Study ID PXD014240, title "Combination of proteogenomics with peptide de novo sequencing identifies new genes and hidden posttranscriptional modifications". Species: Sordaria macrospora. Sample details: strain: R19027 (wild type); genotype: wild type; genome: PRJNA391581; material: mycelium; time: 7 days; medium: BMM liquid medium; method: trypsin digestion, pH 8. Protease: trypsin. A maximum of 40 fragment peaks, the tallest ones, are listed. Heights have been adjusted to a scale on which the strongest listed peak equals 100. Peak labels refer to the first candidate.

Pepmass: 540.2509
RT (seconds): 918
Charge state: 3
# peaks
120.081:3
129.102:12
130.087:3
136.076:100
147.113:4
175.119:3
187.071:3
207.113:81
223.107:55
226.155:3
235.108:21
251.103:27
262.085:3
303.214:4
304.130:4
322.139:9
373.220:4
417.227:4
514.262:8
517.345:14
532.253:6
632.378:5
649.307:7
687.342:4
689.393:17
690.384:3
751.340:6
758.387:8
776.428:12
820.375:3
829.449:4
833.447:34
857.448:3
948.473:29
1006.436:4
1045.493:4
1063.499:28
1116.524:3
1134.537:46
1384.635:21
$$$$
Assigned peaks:
147.113	y1
303.214	y2
517.345	y4
632.378	y5
689.393	y6
776.428	y7
833.447	y8
417.227	y8(2+)
948.473	y9
1063.499	y10
532.253	y10(2+)
1134.537	y11
649.307	y12(2+)
1384.635	y13
235.108	b2
322.139	b3
129.102	y1-H2O
130.087	y1-NH3
1045.493	y10-H2O
1116.524	y11-H2O
304.130	b3-H2O
207.113	a2
187.071	int AD
223.107	int YS-CO
251.103	int YS
136.076	immonium Y
Peptide call: AYSYADDGSGDTIRK
Match confidence: 99%
Formula: C68H103N19O27
Calculated monoisotopic mass: 1617.7271 Da
Precursor mass error: +2.3 ppm
Bond coverage: 12 of 14
From protein: Uncharacterized protein (SMACR_01089, A0A8S8ZFK4)
Residues: 147-161
Organism: Sordaria macrospora